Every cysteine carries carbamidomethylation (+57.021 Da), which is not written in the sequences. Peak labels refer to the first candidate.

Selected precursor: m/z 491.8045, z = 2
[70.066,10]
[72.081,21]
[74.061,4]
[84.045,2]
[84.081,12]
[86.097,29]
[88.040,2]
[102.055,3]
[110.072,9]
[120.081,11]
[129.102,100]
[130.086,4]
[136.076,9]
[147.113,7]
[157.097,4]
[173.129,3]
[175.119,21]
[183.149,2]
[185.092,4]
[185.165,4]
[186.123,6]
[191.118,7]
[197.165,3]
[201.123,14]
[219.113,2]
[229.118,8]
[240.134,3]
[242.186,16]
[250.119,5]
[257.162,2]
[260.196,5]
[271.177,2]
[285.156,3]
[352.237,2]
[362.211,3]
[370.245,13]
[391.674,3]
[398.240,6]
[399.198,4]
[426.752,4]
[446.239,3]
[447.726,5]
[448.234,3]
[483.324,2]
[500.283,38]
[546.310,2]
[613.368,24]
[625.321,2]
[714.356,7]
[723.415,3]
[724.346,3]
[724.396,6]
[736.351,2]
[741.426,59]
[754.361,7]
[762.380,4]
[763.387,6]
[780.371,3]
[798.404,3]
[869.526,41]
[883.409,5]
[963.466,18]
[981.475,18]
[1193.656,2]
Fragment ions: 70.066 [Imm-P] | 84.045 [Imm-Q-NH3] | 84.081 [Imm-K-NH3] | 86.097 [Imm-L/I] | 88.040 [Imm-D] | 175.119 [y1] | 201.123 [internal LD-CO] | 229.118 [internal LD] | 242.186 [b2] | 257.162 [internal KQ] | 352.237 [b3-H2O] | 362.211 [y6-H2O(2+)] | 370.245 [b3] | 426.752 [y7-NH3(2+)] | 483.324 [b4] | 500.283 [y4] | 613.368 [y5] | 723.415 [y6-H2O] | 724.396 [y6-NH3] | 741.426 [y6] | 869.526 [y7]
Likeliest peptide: IKQLPLDR
Assignment confidence: secure
Calculated monoisotopic mass: 981.5971 Da
Error: -2.7 ppm
Explained intensity: 49%
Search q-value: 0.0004
Stretches of unproven order: P5-D7

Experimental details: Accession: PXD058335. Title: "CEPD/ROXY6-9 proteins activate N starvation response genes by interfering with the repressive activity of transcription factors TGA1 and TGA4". Species sampled: Arabidopsis thaliana. Sample details: strain: Col-0; material: root; treatment: biotin 150 µM, 1 h; extract: streptavidin pull-down of biotinylated proteins. The digest was prepared with trypsin. Run on Q Exactive HF. Fragment peaks have been charge-reduced to 1+ wherever their charge could be determined.